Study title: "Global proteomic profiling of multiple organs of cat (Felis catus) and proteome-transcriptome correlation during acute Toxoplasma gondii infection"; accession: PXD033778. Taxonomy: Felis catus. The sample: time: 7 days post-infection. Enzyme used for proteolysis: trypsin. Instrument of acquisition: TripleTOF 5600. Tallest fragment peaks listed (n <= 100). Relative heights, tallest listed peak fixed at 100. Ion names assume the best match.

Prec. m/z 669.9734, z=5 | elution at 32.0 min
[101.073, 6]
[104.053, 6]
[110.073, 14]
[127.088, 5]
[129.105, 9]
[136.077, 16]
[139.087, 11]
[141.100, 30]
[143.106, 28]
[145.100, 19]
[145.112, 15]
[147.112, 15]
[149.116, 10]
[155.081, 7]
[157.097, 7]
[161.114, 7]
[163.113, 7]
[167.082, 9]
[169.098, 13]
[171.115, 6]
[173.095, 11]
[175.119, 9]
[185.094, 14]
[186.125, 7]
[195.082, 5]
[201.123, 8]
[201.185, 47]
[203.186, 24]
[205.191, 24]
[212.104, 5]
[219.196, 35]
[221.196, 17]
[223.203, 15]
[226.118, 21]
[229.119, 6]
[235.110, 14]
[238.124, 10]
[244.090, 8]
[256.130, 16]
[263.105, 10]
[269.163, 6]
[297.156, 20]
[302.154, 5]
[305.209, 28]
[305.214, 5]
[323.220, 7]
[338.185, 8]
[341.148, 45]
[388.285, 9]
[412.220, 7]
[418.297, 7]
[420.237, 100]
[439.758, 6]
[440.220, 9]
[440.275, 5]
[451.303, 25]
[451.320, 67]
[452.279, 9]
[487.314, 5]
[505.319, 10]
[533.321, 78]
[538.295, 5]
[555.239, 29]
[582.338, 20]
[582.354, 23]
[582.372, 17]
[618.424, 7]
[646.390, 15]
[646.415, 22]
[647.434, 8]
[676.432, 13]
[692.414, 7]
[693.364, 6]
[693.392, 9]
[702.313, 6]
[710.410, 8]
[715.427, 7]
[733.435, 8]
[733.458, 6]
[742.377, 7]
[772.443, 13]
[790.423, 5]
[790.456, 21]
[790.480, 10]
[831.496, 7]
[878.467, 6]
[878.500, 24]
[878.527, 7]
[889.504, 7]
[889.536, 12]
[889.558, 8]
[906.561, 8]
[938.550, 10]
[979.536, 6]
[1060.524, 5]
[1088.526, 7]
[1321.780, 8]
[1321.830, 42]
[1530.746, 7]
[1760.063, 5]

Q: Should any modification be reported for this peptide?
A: Yes, modified as follows: an iTRAQ 8-plex tag on the N-terminus, an iTRAQ 8-plex tag on K7 and an iTRAQ 8-plex tag on K23.

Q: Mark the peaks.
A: 451.32 (y1), 582.35 (y2), 710.41 (y3), 878.50 (y5), 439.76 (y5++), 979.54 (y6), 420.24 (b1), 533.32 (b2), 646.42 (b3), 733.44 (b4), 790.46 (b5), 889.54 (b6), 1321.83 (b7), 831.50 (b10++), 938.55 (b12++), 693.39 (y3-NH3), 715.43 (b4-H2O), 772.44 (b5-H2O), 505.32 (a2), 618.42 (a3), 297.16 (internal PAQ), 555.24 (internal PQDVD), 104.05 (imm M), 305.21 (cleaved tag)

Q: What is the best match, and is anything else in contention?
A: (+304.21)-DLLSGVK(+304.21)PQDVDFATTATPAQMK(+304.21)
Posterior probability: 0.99
Could also be: none

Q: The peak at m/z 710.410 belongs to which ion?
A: Peak m/z 710.410 -> y3: the last 3 residues (QMK), charge 1+.

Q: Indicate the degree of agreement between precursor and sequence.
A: The m/z calculates to 669.9756, so the error is -3.3 ppm.

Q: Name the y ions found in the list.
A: y1, y2, y3, y5 and y6.

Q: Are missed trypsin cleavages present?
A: None were missed.